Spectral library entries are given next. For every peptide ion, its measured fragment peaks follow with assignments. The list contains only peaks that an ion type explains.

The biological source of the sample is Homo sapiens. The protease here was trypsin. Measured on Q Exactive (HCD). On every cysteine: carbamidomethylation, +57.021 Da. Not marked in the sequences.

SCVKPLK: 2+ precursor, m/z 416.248
{60.045, 42} = a(1)
{70.066, 76} = imm(P)
{72.082, 37} = imm(V)
{84.082, 74} = imm(K-NH3)
{86.097, 54} = imm(L/I)
{129.103, 93} = y(1)-H2O
{130.088, 52} = y(1)-NH3
{147.114, 90} = y(1)
{211.148, 10} = internal PL
{220.076, 28} = a(2)
{248.073, 80} = b(2)
{339.244, 25} = y(3)-H2O
{347.143, 19} = b(3)
{357.254, 100} = y(3)
{372.728, 48} = y(6)^2
{407.245, 9} = p-H2O^2
{485.349, 31} = y(4)
{584.422, 61} = y(5)
{685.369, 11} = b(6)
Chance of being right: 95%

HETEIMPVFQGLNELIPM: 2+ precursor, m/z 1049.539
{244.095, 8} = internal NE
{247.114, 100} = y(2)
{267.112, 7} = b(2)
{276.137, 2} = internal FQ
{357.179, 7} = internal LNE
{360.201, 3} = y(3)
{414.202, 4} = internal GLNE
{472.258, 4} = internal PVFQ
{497.199, 6} = b(4)
{582.296, 3} = a(5)
{610.292, 17} = b(5)
{635.306, 10} = b(11)^2
{713.340, 3} = a(6)
{723.330, 3} = b(6)-H2O
{741.332, 39} = b(6)
{804.404, 6} = b(14)-H2O^2
{813.389, 27} = b(14)^2
{937.455, 18} = b(8)
{1084.528, 12} = b(9)
{1212.595, 14} = b(10)
{1269.608, 6} = b(11)
{1382.698, 11} = b(12)
{1496.725, 3} = b(13)
{1721.839, 3} = b(15)-NH3
Chance of being right: 99%

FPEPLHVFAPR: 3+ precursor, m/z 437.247
{110.073, 24} = imm(H)
{120.082, 100} = imm(F)
{175.122, 9} = y(1)
{217.137, 9} = a(2)
{255.150, 5} = y(2)-NH3
{343.216, 6} = y(3)
{348.204, 6} = internal PLH
{363.710, 18} = y(6)^2
{388.218, 15} = y(10)^3
{468.779, 28} = y(8)^2
{490.284, 29} = y(4)
{524.303, 16} = y(9)-H2O^2
{524.792, 8} = y(9)-NH3^2
{574.309, 4} = internal PEPLH
{589.353, 21} = y(5)
{726.414, 11} = y(6)
Chance of being right: 99%